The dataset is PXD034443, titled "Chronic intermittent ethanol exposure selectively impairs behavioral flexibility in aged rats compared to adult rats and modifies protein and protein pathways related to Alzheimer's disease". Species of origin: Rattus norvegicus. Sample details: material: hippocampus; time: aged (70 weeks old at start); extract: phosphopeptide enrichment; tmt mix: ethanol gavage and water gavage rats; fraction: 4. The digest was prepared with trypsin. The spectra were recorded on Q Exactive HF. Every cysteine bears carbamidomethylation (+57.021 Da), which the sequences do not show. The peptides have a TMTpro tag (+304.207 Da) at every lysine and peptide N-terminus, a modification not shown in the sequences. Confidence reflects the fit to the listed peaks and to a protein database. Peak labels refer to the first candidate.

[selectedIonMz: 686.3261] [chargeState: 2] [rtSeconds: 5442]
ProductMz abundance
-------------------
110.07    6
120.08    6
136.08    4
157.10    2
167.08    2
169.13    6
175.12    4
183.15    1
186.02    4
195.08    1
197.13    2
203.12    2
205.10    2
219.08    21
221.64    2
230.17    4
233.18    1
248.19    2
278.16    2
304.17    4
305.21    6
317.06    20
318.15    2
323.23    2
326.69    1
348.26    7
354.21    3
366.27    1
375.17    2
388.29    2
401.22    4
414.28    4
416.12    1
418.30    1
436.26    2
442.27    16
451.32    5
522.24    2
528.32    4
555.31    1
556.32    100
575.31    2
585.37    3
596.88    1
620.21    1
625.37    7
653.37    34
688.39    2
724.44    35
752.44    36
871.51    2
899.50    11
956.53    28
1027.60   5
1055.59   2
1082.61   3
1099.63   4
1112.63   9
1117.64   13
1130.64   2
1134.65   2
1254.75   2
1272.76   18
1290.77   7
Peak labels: y1 = 186.02, y2 = 317.06, y3 = 416.12, y5 = 620.21, b1 = 442.27, b2 = 556.32, b3 = 653.37, b4 = 752.44, b5 = 899.50, b6 = 956.53, b7 = 1055.59, y2-H3PO4 = 219.08, y3-H3PO4 = 318.15, y4-H3PO4 = 375.17, y5-H3PO4 = 522.24, a1 = 414.28, a2 = 528.32, a3 = 625.37, a4 = 724.44, a5 = 871.51, a7 = 1027.60, internal GV = 157.10, internal PV-CO = 169.13, internal PV = 197.13, internal FG = 205.10, internal VFG = 304.17, internal PVFG = 401.22, imm H = 110.07, imm F = 120.08, cleaved tag = 305.21
Proposed sequence: HNPVFGVMS(ph) [confident]
Elemental formula: C52[13C]7H92N13[15N]2O18PS | Calculated mass: 1370.6379 Da | Matched intensity: 76% | Cleavages seen: 8 of 8 | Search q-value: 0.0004 | Order taken from the database: none